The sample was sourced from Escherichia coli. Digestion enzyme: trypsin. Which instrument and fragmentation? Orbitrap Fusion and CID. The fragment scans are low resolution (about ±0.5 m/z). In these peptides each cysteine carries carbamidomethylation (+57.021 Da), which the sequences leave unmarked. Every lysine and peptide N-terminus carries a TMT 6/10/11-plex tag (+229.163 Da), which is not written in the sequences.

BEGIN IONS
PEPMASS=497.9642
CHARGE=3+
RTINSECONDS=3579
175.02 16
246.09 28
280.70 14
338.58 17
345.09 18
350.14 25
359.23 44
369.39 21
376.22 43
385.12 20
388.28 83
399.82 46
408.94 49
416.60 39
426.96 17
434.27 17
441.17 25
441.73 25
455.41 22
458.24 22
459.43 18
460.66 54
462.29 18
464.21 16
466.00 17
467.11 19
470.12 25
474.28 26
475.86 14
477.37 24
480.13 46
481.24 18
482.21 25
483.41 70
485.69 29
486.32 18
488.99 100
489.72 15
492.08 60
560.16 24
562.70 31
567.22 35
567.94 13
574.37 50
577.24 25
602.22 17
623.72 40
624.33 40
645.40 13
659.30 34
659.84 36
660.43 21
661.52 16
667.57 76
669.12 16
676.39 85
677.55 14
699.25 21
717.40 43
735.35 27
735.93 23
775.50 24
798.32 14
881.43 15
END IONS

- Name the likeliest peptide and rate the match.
  YALVVGSDVLAR (0.99)

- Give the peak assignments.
  175.02  y1 +R
246.09  y2 +A
359.23  y3 +L
717.40  y7
408.94  y8(2+) +V
464.21  b2 +YA
577.24  b3 +L
676.39  b4 +V
775.50  b5 +V
416.60  b6(2+) +G
460.66  b7(2+) +S
567.22  b9(2+) +DV
623.72  b10(2+) +L
659.84  b11(2+) +A
458.24  y4 or y9(2+)
492.08  prec-H2O(3+)
677.55  b4 isotope

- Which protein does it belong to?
  Beta-ketoacyl-[acyl-carrier-protein] synthase III (fabH, P0A6R2), residues 133 to 144.

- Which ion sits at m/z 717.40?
  m/z 717.40 is assigned as y7, that is, the last 7 residues (GSDVLAR), charge 1+.

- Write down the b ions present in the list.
  b2, b3, b4, b5, b6, b7, b9, b10 and b11.